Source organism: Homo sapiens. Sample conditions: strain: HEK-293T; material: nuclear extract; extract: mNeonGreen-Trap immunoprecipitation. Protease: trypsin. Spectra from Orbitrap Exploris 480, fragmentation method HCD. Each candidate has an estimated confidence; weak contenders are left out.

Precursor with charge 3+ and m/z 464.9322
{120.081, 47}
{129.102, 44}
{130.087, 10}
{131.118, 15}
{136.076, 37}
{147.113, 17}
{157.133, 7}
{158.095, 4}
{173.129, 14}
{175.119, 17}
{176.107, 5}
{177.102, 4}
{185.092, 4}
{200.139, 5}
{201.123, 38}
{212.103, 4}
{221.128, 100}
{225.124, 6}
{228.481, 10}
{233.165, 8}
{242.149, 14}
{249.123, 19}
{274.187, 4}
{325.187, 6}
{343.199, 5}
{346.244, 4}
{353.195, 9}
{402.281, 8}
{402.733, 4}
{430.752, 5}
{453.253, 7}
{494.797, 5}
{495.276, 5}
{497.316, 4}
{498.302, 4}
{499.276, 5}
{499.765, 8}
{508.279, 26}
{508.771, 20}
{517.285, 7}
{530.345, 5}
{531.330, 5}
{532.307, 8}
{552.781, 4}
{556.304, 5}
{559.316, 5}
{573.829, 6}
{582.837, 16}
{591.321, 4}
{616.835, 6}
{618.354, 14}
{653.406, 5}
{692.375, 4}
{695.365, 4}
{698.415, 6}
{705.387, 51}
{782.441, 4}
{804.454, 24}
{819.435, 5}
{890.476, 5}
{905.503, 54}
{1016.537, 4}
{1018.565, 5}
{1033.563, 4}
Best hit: DLLRLSYGEAKK (confidence 0.99)
Modifications: none
Elemental formula: C62H105N17O19
Theoretical neutral mass: 1391.7773 Da
Matched intensity: 25%
Bonds covered: 6 of 11
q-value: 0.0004
Protein's organism: Homo sapiens
Observed mass: 1391.775 Da
Order not fixed by the main ion series: D1-L2, L3-R4, L5-S6, G8-E9, A10-K11
Peak annotations: 147.113 y1; 346.244 y3; 532.307 y5; 695.365 y6; 582.837 y10++; 498.302 b4; 698.415 b6; 129.102 y1-H2O; 130.087 y1-NH3; 1033.563 y9-H2O; 517.285 y9-H2O++; 573.829 y10-H2O++; 201.123 a2; 136.076 imm(Y)